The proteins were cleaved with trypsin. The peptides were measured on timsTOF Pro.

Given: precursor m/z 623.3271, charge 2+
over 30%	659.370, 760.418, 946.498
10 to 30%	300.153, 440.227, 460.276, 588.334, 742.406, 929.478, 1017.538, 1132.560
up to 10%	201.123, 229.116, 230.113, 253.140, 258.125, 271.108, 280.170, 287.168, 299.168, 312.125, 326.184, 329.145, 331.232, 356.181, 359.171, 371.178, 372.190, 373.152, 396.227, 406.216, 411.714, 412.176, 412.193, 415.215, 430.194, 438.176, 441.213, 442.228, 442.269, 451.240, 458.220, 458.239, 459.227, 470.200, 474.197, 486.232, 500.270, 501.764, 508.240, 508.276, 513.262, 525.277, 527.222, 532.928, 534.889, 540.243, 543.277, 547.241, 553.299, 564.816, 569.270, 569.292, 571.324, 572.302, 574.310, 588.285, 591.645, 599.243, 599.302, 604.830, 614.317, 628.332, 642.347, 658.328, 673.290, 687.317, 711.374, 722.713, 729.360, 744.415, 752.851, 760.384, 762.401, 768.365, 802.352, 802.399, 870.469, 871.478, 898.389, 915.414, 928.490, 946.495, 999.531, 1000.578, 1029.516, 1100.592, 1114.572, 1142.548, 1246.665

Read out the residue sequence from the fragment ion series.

For the precursor at m/z 623.3271 in charge state 2+, the neutral mass is 1244.640 Da.

Starting from water plus a proton (19.018), the y series reads from the C-terminus:
y 331.232: +312.214 = a gap consistent with R + R
y 460.276: +129.044 = E
y 588.334: +128.058 = Q
y 659.370: +71.036 = A
y 760.418: +101.048 = T
y 946.498: +186.080 = W
y 1017.538: +71.040 = A
y 1132.560: +115.022 = D
Final y -> MH+: 113.09 = L/I

b ions read from the N-terminal end; the starting point is a proton (1.007):
b2 229.116: +228.109 = maybe D + L/I, or E + V, or M + P; order not shown
b3 300.153: +71.037 = A
b4 486.232: +186.079 = W
b6 658.328: +172.096 = maybe A + T; order not shown
b8 915.414: +257.086 = maybe C(+57.02) + P, or E + Q; order not shown
Spacing between the final b ion and MH+ minus water: 312.22 = residues left unassigned

Result: LDAWTAQE[312.214], incomplete where a mass is shown. Mass does not tell L from I, so L stands for either.

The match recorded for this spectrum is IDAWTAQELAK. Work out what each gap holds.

LAK weighs 312.216, for the gap of 312.214.
Calculated mass 1244.640 Da; observed 1244.640 Da.

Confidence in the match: 0.99
Annotation:
a2 201.123
b2 229.116
internal-AW 258.125
b3 300.153
internal-AQE 329.145
y3 331.232
internal-AWT 359.171
internal-DAW 373.152
internal-TAQE 430.194
internal-AQEL 442.228
y4-H2O 442.269
a4 458.239
y4 460.276
internal-DAWT 474.197
b4 486.232
y9-H2O++ 500.270
b5-H2O 569.270
y5 588.334
p-H2O++ 614.317
y6-NH3 642.347
b6 658.328
y6 659.370
y7-H2O 742.406
y7 760.418
b7-H2O 768.365
b8-NH3 898.389
b8 915.414
y8-H2O 928.490
y8-NH3 929.478
y8 946.498
y9-H2O 999.531
y9 1017.538
y10 1132.560